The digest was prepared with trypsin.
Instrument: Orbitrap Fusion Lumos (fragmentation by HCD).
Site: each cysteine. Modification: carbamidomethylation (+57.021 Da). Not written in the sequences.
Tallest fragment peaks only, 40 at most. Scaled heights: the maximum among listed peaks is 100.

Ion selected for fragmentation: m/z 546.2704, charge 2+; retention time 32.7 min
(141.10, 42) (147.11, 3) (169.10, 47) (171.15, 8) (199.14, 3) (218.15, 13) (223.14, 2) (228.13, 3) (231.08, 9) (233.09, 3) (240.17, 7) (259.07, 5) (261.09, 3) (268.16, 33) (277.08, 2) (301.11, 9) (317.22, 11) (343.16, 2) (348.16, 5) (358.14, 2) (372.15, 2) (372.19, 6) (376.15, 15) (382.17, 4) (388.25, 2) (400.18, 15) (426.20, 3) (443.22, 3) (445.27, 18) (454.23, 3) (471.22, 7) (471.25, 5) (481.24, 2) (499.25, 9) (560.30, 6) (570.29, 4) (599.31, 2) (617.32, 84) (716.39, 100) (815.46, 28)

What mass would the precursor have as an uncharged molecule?
Neutral mass = 2 × (m/z − 1.00728) = 1090.526 Da.

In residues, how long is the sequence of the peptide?
Residue count: 10.

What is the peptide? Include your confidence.
[Acetyl]-M[Oxidation]ATLGIDNAK (prob. 0.95)

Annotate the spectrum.
y1 +K at 147.11, y2 +A at 218.15, y5 +IDN at 560.30, y6 +G at 617.32, b2 +[Acetyl]-M[Oxidation]A at 261.09, y6-H2O at 599.31, a2 at 233.09, int(DNA) at 301.11, int(IDN) at 343.16, int(GIDN) at 400.18